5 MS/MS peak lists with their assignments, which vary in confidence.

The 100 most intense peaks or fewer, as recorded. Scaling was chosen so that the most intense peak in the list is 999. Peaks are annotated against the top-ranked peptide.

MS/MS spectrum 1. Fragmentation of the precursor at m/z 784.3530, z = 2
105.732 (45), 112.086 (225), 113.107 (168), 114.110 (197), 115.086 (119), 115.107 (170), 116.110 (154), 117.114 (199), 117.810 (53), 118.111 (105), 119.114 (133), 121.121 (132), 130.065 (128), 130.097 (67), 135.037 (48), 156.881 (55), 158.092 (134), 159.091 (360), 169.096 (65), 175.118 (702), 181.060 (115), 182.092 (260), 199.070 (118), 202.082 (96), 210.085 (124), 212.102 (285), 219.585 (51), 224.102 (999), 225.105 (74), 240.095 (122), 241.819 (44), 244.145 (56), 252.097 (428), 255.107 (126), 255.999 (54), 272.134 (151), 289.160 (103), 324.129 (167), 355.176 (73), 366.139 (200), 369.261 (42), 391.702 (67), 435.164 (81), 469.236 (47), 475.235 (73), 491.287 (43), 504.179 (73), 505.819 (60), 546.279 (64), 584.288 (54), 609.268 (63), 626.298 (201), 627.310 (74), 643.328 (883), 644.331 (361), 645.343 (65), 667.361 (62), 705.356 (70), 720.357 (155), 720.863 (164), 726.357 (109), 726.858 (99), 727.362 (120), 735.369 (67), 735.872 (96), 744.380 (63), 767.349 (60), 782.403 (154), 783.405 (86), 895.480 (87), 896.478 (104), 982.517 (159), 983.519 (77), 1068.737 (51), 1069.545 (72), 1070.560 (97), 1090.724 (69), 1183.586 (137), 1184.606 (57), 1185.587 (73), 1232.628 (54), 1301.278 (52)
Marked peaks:
- y1, 175.12
- y2, 289.16
- y3, 475.24
- y4, 546.28
- y5, 643.33
- y1-NH3, 158.09
- y2-NH3, 272.13
- y5-NH3, 626.30
- y6-NH3, 782.40
- y6-NH3²⁺, 391.70
- y7-NH3, 895.48
- y8-NH3, 982.52
- y9-NH3, 1069.55
- y10-NH3, 1183.59
- b2-H3PO4, 199.07
- parent-H3PO4²⁺, 735.37
- int(PAW), 355.18
- Imm-R-NH3, 112.09
- Imm-W, 159.09
- tag reporter, 113.11
- tag reporter, 114.11
- tag reporter, 115.11
- tag reporter, 116.11
- tag reporter, 117.11
- tag reporter, 118.11
- tag reporter, 119.11
- tag reporter, 121.12
- y5 isotope, 644.33
- parent-H3PO4²⁺ isotope, 735.87
- y6-NH3 isotope, 783.41
- y8-NH3 isotope, 983.52
Leading candidate: (ac)-SS(ph)ANSSLRPAWNR (confidence 50%); alternatively (ac)-S(ph)SANSSLRPAWNR (confidence 50%)
Same sequence; the site is what is uncertain.
Protein's organism: Phaeodactylum tricornutum

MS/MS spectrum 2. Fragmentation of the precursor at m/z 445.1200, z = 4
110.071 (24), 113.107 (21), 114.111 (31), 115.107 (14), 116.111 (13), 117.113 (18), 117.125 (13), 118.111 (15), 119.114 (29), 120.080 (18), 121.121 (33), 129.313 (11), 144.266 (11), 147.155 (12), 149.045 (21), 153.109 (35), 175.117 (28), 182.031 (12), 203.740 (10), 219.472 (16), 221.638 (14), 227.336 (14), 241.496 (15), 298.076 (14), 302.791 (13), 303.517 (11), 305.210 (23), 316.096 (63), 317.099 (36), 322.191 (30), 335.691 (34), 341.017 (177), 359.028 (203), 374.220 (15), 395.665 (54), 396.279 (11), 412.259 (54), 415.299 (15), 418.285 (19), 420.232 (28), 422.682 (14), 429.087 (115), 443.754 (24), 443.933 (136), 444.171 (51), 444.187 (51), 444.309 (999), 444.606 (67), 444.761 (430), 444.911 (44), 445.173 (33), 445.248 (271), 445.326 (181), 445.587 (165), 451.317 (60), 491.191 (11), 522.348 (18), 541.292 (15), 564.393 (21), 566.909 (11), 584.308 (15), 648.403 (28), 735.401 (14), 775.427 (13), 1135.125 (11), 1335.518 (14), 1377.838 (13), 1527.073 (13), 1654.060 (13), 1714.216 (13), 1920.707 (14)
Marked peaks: none
Leading candidate: no confident match

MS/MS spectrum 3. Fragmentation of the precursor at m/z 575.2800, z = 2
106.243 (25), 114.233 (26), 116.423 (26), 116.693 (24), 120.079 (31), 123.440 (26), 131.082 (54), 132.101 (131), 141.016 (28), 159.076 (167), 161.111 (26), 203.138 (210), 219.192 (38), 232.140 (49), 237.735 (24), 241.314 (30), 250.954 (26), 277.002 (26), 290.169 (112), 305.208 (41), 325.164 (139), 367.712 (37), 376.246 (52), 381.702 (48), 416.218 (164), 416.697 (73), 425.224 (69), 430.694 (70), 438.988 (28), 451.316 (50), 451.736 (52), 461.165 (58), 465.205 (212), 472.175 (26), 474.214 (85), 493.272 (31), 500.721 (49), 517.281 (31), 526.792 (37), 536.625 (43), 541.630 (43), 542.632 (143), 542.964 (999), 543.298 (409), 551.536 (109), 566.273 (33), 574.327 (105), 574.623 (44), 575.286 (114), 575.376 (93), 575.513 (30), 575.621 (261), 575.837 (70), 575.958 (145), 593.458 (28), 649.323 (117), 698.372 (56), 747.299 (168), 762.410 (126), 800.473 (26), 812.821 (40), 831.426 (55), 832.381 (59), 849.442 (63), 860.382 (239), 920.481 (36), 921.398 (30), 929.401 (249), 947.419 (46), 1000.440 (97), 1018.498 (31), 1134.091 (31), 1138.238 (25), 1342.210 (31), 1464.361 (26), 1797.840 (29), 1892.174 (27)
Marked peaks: none
Leading candidate: unassigned

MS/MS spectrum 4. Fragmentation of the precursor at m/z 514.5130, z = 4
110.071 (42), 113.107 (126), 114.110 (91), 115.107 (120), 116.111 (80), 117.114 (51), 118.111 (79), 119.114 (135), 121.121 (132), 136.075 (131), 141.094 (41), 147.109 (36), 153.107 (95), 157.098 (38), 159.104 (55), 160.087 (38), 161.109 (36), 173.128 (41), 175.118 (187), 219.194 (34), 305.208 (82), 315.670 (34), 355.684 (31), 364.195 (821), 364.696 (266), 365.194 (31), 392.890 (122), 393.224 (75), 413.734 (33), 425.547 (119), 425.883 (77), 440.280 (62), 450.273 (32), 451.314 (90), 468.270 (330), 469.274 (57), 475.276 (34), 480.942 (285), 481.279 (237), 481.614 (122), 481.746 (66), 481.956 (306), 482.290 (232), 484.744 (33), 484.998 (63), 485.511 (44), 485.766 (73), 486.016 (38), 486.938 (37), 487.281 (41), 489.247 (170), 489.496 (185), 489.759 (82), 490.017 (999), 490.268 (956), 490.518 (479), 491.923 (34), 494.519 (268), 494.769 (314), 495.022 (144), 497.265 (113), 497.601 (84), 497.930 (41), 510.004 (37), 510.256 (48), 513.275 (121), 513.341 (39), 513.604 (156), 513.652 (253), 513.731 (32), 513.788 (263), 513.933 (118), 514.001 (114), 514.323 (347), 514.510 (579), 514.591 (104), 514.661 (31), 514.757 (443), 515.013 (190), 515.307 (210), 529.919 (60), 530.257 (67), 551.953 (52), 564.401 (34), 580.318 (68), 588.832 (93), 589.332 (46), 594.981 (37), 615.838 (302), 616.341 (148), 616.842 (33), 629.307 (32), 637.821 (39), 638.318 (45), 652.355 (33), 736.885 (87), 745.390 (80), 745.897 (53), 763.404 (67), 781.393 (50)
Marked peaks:
- y1, 175.12
- y5²⁺, 315.67
- y6²⁺, 364.20
- y10²⁺, 637.82
- y10³⁺, 425.55
- y13³⁺, 529.92
- b1, 468.27
- b3, 652.36
- b4, 781.39
- y6-NH3²⁺, 355.68
- y10-H3PO4²⁺, 588.83
- y10-NH3²⁺, 629.31
- y13-H3PO4²⁺, 745.39
- b4-H2O, 763.40
- b8-H3PO4²⁺, 615.84
- a1, 440.28
- parent-H3PO4⁴⁺, 490.02
- parent-H2O⁴⁺, 510.00
- parent-NH3⁴⁺, 510.26
- parent⁴⁺, 514.51
- Imm-Y, 136.08
- tag ion, 305.21
- tag reporter, 113.11
- tag reporter, 114.11
- tag reporter, 115.11
- tag reporter, 116.11
- tag reporter, 117.11
- tag reporter, 118.11
- tag reporter, 119.11
- tag reporter, 121.12
- y6²⁺ isotope, 364.70
- y6²⁺ 2nd isotope, 365.19
- y10³⁺ isotope, 425.88
- b1 isotope, 469.27
- parent-H3PO4⁴⁺ isotope, 490.27
- parent-H3PO4⁴⁺ 2nd isotope, 490.52
- parent⁴⁺ isotope, 514.76
- y13³⁺ isotope, 530.26
- y10-H3PO4²⁺ isotope, 589.33
- b8-H3PO4²⁺ isotope, 616.34
- b8-H3PO4²⁺ 2nd isotope, 616.84
- y10²⁺ isotope, 638.32
- y13-H3PO4²⁺ isotope, 745.90
Leading candidate: (itraq8)-YPSEPIRT(ph)PPRSDR (confidence 65%)

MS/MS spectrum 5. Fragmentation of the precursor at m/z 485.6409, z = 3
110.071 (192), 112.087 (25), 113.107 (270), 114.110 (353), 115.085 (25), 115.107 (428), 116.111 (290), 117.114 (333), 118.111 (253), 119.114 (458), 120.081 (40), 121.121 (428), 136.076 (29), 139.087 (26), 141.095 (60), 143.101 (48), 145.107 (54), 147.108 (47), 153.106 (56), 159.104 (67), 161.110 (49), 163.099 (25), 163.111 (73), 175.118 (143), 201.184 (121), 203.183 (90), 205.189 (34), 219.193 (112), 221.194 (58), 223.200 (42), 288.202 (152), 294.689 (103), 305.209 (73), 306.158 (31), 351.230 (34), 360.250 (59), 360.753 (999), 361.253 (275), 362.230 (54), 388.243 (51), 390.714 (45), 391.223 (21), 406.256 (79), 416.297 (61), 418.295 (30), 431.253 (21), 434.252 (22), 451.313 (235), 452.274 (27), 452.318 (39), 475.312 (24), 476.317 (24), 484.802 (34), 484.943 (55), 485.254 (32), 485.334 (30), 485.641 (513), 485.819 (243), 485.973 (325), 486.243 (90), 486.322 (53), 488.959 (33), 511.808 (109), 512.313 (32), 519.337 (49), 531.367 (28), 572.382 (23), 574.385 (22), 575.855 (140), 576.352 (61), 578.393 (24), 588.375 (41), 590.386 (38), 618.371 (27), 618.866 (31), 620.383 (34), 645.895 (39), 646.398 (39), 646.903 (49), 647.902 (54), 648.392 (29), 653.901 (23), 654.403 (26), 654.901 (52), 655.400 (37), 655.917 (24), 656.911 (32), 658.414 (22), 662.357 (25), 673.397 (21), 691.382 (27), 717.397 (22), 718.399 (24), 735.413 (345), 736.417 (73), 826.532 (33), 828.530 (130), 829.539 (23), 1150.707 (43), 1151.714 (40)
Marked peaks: none
Leading candidate: unidentified

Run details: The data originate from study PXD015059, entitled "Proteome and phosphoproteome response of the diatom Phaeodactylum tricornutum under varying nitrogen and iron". Sample from Phaeodactylum tricornutum. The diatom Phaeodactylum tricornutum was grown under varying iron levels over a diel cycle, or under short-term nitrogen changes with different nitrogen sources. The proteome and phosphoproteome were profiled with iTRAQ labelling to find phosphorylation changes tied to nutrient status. Protease for the digest: trypsin. Mass spectrometer used: LTQ Orbitrap Velos.